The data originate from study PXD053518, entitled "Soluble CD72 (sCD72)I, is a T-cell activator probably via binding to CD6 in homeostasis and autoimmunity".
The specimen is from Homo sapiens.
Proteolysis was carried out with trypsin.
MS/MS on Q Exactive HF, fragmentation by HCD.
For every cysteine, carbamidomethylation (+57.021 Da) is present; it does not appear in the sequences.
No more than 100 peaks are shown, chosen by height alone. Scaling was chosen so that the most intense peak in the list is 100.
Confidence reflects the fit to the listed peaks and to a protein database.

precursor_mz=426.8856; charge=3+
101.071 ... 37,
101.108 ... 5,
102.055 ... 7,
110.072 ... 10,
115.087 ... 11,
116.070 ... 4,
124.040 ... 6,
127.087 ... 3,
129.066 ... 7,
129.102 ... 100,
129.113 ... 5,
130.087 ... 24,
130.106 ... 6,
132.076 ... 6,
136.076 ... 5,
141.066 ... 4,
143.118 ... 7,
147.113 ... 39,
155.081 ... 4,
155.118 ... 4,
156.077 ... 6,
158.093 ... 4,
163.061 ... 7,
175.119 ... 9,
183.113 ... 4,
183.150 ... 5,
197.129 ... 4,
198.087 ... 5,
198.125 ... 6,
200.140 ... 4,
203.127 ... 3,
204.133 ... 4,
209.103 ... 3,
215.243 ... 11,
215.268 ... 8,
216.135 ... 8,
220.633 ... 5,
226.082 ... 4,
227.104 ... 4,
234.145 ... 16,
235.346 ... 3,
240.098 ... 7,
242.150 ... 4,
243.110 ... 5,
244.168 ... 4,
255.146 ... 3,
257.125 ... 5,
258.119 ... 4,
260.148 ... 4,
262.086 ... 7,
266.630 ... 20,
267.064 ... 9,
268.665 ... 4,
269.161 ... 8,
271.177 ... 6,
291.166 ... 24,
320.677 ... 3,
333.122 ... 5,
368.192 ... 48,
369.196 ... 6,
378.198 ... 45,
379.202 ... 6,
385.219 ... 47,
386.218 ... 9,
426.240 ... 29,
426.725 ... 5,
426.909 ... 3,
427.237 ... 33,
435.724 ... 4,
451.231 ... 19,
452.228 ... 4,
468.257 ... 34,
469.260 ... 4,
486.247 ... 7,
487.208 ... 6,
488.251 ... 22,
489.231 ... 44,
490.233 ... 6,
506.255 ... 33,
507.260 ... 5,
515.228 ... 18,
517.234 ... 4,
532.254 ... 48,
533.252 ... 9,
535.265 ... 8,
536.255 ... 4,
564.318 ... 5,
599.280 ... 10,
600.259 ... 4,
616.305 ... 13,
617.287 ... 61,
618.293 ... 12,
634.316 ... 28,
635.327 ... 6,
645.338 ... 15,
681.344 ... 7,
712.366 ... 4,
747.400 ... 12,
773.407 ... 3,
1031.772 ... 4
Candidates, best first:
1. KAANM(+15.99)LQQSGSK - 99%
Mass error: -3.8 ppm
Matched intensity: 69%
Bond coverage: 10 of 11
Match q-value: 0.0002
Precursor neutral mass: 1277.635 Da
Residues whose order the peaks leave open: K1-A2
Marked peaks:
101.071  Imm-Q
101.108  a1
127.087  b3-H2O++
129.102  y1-H2O
130.087  y1-NH3
130.106  y1-H2O isotope
147.113  y1
183.113  b2-NH3
200.140  b2
216.135  y2-H2O
234.145  y2
242.150  internal LQ
257.125  internal QQ
258.119  b5-NH3++
262.086  internal NM(+15.99)
266.630  b5++
271.177  b3
291.166  y3
333.122  internal ANM(+15.99)
368.192  b4-NH3
369.196  b4-NH3 isotope
378.198  y4
379.202  y4 isotope
385.219  b4
451.231  b8++
468.257  b5-CH4SO
469.260  b5-CH4SO isotope
488.251  y5-H2O
489.231  y5-NH3
490.233  y5-NH3 isotope
506.255  y5
507.260  y5 isotope
515.228  b5-NH3
532.254  b5
616.305  y6-H2O
617.287  y6-NH3
618.293  y6-NH3 isotope
634.316  y6
645.338  b6
747.400  y7